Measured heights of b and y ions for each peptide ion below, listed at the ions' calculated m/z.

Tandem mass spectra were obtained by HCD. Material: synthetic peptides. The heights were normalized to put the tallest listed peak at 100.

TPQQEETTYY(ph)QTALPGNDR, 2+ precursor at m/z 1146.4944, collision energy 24
175.119 : 2 y1
199.108 : 1 b2
327.166 : 1 b3
455.225 : 5 b4
461.210 : 1 y4
558.263 : 100 y5
584.267 : 6 b5
671.347 : 20 y6
713.310 : 7 b6
742.384 : 7 y7
814.358 : 6 b7
843.432 : 5 y8
915.405 : 2 b8
971.490 : 6 y9
1047.444 : 5 y17++
1078.469 : 2 b9
1095.971 : 2 y18++
1214.520 : 7 y10
1321.498 : 3 b10
1377.583 : 6 y11
1478.631 : 2 y12
1579.679 : 4 y13
1734.726 : 12 b14

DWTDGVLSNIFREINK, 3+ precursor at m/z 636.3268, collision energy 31
147.113 : 10 y1
261.156 : 22 y2
302.114 : 39 b2
374.240 : 5 y3
403.161 : 2 b3
503.282 : 2 y4
517.293 : 4 y8++
560.809 : 11 y9++
617.351 : 33 y10++
659.383 : 6 y5
666.885 : 8 y11++
695.396 : 41 y12++
752.910 : 47 y13++
803.433 : 100 y14++
806.452 : 15 y6
919.536 : 8 y7
1033.579 : 14 y8
1120.611 : 26 y9
1233.695 : 17 y10

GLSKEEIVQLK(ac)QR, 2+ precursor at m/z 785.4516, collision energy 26
171.113 : 9 b2
175.119 : 9 y1
258.145 : 5 b3
303.178 : 16 y2
386.240 : 14 b4
473.283 : 37 y3
515.282 : 33 b5
586.367 : 30 y4
644.325 : 29 b6
656.883 : 46 y10++
700.399 : 76 y11++
714.426 : 73 y5
756.941 : 4 y12++
757.409 : 41 b7
813.494 : 100 y6
856.477 : 34 b8
926.578 : 59 y7
984.536 : 12 b9
1055.621 : 83 y8
1097.620 : 14 b10
1184.663 : 95 y9
1267.726 : 10 b11
1312.758 : 5 y10
1395.784 : 5 b12
1399.790 : 10 y11

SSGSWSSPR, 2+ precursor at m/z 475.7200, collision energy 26
175.071 : 37 b2
175.119 : 3 y1
232.093 : 7 b3
272.172 : 11 y2
316.661 : 12 y5++
319.125 : 14 b4
359.204 : 26 y3
360.177 : 3 y6++
388.688 : 3 y7++
432.204 : 5 y8++
446.236 : 87 y4
505.204 : 3 b5
632.315 : 73 y5
719.347 : 29 y6
776.369 : 100 y7
863.401 : 7 y8

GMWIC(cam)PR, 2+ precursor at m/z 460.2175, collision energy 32
175.119 : 22 y1
189.069 : 8 b2
272.172 : 84 y2
366.187 : 4 y5++
375.149 : 20 b3
432.202 : 71 y3
488.233 : 4 b4
545.286 : 68 y4
648.263 : 1 b5
731.366 : 100 y5

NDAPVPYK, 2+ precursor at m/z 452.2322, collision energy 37
147.113 : 21 y1
230.077 : 30 b2
301.114 : 9 b3
302.179 : 4 y5++
310.176 : 27 y2
407.229 : 100 y3
506.297 : 7 y4
603.350 : 9 y5
674.387 : 4 y6

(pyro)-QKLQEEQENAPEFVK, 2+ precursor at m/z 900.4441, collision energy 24
147.113 : 33 y1
240.134 : 11 b2
246.181 : 22 y2
353.218 : 22 b3
393.250 : 25 y3
481.277 : 26 b4
522.292 : 4 y4
591.275 : 3 b10++
610.320 : 31 b5
619.345 : 100 y5
690.382 : 32 y6
704.323 : 8 b12++
724.339 : 17 y12++
739.362 : 21 b6
777.857 : 4 b13++
780.881 : 13 y13++
804.425 : 30 y7
827.391 : 4 b14++
867.421 : 16 b7
933.468 : 35 y8
996.463 : 19 b8
1061.526 : 35 y9
1110.506 : 19 b9
1181.543 : 53 b10
1190.569 : 41 y10
1319.611 : 40 y11
1407.639 : 16 b12
1447.670 : 11 y12
1554.707 : 11 b13
1560.754 : 4 y13
1653.776 : 11 b14

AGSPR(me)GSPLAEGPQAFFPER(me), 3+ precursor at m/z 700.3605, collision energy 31
129.066 : 2 b2
189.135 : 14 y1
318.177 : 2 y2
362.690 : 6 b8++
415.230 : 53 y3
419.233 : 8 b9++
454.751 : 10 b10++
503.261 : 52 y8++
519.272 : 5 b11++
531.772 : 7 y9++
547.783 : 9 b12++
562.298 : 57 y4
596.309 : 6 b13++
627.321 : 9 b7
631.812 : 2 y11++
660.339 : 9 b14++
695.857 : 16 b15++
709.367 : 100 y5
769.392 : 3 b16++
780.404 : 87 y6
837.458 : 32 b9
891.452 : 14 b18++
908.495 : 61 b10
1005.515 : 32 y8
1037.537 : 66 b11
1062.537 : 23 y9
1094.559 : 71 b12
1191.579 : 8 y10
1262.616 : 3 y11